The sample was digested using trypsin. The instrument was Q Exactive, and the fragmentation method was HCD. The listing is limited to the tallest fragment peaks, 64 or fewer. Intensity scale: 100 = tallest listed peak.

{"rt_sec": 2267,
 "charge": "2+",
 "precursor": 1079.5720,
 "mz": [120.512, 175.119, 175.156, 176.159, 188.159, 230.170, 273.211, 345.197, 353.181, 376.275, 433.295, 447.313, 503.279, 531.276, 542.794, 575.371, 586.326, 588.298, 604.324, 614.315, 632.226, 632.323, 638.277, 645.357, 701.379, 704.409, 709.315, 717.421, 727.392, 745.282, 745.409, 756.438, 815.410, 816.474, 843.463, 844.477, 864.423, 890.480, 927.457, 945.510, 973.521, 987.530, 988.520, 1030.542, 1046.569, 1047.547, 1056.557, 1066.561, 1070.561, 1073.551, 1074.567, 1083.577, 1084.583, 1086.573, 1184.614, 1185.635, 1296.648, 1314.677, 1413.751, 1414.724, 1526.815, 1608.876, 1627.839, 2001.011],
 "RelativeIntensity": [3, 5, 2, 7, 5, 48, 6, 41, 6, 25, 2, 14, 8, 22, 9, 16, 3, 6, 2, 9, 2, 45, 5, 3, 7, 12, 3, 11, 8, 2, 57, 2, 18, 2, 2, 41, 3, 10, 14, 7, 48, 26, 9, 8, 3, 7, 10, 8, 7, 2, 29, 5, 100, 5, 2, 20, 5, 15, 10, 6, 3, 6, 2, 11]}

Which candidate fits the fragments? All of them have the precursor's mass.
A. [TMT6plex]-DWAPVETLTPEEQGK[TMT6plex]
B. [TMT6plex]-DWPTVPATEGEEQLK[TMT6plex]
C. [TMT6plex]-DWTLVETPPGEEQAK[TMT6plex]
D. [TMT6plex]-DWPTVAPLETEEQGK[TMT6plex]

C, namely [TMT6plex]-DWTLVETPPGEEQAK[TMT6plex]. Count the b and y ions that match: 4 for A, 3 for B, 19 for C and 4 for D.

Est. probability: 99%
Fragment ions:
y1 376.28
y2 447.31
y3 575.37
y4 704.41
y6 890.48
y7 987.53
y8 1084.58
y8++ 542.79
y9 1185.64
y10 1314.68
y11 1413.75
y12 1526.82
b1 345.20
b2 531.28
b3 632.32
b4 745.41
b5 844.48
b6 973.52
b7 1074.57
b3-H2O 614.32
b4-H2O 727.39
b7-H2O 1056.56
a2 503.28
a3 604.32
a7 1046.57
precursor-H2O++ 1070.56
TPPG internal 353.18
PPGEEQ internal 638.28
cleaved tag 230.17